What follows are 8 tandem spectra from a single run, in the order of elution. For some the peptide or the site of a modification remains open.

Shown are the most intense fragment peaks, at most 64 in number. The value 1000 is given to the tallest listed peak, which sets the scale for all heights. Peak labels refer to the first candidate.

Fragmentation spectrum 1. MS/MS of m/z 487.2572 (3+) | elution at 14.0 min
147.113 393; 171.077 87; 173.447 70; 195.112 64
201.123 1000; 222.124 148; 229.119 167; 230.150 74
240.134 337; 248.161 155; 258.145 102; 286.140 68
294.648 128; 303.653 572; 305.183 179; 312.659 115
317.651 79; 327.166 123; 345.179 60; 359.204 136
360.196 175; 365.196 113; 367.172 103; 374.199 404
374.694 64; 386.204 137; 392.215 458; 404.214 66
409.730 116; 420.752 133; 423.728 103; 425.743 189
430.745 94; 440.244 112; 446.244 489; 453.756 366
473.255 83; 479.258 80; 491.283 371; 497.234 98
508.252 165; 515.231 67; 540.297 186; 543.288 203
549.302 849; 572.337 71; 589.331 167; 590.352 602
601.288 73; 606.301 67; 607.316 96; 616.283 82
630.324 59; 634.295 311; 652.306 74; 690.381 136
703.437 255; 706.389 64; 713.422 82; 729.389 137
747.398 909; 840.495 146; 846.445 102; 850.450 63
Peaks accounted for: nothing assigned
Suggested sequence: unknown

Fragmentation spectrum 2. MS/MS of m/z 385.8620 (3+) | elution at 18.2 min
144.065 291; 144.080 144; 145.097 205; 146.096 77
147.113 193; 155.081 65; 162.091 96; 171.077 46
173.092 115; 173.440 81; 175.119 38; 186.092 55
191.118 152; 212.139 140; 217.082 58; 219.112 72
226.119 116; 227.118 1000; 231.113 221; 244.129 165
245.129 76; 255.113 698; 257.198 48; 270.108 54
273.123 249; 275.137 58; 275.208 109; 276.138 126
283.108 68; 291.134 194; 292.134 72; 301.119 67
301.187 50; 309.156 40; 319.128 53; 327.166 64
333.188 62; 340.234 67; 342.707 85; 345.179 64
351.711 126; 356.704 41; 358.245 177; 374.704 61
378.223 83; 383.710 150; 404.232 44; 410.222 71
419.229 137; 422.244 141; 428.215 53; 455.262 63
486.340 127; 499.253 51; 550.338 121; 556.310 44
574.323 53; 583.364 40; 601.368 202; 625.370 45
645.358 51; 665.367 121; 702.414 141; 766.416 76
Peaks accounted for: nothing assigned
Suggested sequence: not identified

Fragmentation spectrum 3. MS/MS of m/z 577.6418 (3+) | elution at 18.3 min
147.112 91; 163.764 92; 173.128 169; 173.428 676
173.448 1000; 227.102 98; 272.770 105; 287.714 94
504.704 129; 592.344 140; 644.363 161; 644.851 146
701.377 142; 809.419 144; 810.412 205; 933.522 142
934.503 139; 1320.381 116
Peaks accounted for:
147.112 → y1 +K
592.344 → y5
933.522 → y8 +INN
644.363 → y11^2+ +PEK
701.377 → y12^2+ +N
809.419 → y14^2+ +SE
173.128 → a2
Suggested sequence: ISENPEKINNPGYKK
Confidence: 0.90
Next best: n/a

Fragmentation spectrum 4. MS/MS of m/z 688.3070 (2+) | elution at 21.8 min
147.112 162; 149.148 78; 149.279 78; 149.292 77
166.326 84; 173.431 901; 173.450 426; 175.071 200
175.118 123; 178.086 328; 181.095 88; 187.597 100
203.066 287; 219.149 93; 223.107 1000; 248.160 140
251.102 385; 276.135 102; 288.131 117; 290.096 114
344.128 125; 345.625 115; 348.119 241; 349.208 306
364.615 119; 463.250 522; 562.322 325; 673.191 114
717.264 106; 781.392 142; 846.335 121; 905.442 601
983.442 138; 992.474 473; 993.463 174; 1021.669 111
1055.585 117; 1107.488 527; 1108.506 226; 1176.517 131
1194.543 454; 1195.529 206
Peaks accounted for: nothing assigned
Suggested sequence: none found

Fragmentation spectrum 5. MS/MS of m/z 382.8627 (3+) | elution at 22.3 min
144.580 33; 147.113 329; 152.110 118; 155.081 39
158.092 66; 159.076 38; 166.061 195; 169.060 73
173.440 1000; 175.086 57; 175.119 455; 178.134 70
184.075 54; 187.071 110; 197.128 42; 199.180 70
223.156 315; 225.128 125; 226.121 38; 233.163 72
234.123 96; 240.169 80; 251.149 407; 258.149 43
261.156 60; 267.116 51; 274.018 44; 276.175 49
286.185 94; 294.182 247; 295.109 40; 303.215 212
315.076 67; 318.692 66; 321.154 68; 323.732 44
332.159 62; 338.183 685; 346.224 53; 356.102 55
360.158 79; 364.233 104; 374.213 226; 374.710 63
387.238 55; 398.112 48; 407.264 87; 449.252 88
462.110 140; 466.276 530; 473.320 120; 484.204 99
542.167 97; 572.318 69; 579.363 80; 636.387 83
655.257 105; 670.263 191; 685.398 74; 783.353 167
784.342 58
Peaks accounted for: nothing assigned
Suggested sequence: no reliable match

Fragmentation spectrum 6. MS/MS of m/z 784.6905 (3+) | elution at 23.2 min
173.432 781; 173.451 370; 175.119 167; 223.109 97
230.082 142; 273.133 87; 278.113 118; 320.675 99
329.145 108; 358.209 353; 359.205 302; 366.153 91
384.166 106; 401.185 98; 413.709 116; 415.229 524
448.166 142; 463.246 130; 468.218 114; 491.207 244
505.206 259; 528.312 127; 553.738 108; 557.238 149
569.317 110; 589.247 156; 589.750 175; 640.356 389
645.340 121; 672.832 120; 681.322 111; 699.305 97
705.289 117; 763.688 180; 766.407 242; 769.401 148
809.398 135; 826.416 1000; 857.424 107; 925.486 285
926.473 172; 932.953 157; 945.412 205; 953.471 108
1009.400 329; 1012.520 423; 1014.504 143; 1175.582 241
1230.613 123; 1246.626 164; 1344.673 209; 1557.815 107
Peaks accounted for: nothing assigned
Suggested sequence: no reliable match

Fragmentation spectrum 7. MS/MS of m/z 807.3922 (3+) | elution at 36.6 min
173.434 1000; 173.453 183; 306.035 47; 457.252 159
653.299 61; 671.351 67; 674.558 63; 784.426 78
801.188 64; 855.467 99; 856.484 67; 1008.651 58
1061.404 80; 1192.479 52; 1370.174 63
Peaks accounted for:
457.252 → y4
671.351 → y6 +VD
784.426 → y7 +L
855.467 → y8 +A
1192.479 → b10
653.299 → b11^2+ +I
1061.404 → b9-H2O
Suggested sequence: HSQM(+15.99)EDTFSIIM(+15.99)LALVDGQPR
Confidence: 0.90
Next best: n/a

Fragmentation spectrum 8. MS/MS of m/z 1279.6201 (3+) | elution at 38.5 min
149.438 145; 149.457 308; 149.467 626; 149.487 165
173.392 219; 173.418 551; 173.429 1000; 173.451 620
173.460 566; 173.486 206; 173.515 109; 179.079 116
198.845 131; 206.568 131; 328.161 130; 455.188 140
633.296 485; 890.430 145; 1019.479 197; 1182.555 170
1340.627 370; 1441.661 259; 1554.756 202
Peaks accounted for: nothing assigned
Suggested sequence: unknown

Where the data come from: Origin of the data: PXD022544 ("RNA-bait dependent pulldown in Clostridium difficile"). The sample analysed here came from Clostridioides difficile 630. Bait RNAs coupled to adaptor-biotin streptavidin Dynabeads M-270; lysate applied, washed, eluted with LDS sample buffer; LC-MS/MS on Orbitrap Fusion. Sample details: strain: 630; material: cell lysate; extract: RNA-bait pull-down eluate (streptavidin beads). Cleavage enzyme: trypsin. Fragmentation by HCD; spectra measured on Orbitrap Fusion.